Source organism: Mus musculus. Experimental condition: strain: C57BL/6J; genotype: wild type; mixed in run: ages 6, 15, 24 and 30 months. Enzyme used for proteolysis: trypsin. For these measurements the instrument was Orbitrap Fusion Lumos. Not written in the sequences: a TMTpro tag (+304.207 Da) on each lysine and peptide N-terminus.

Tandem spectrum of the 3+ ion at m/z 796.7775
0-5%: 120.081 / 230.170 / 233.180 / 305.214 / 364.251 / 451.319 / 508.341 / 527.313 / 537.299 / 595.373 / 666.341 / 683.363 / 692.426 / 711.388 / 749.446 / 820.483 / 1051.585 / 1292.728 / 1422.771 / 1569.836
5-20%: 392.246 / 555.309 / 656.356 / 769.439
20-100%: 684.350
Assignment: RELFSNLQEFAGPSGK
How sure: 0.90
Modifications: only the fixed ones | Calculated monoisotopic mass: 2387.3094 Da | Mass error: +0.5 ppm | Intensity explained: 11% | Cleavages seen: 9 of 15 | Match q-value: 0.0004 | Neutral mass: 2387.311 Da | Order taken from the database: R1-N6, L7-Q8
Peak assignments: {"imm(F)": 120.081, "cleaved tag": 305.214, "y1": 451.319, "y2": 508.341, "y3": 595.373, "y4": 692.426, "b9²⁺": 711.388, "y5": 749.446, "y6": 820.483, "b6": 1051.585, "b8": 1292.728}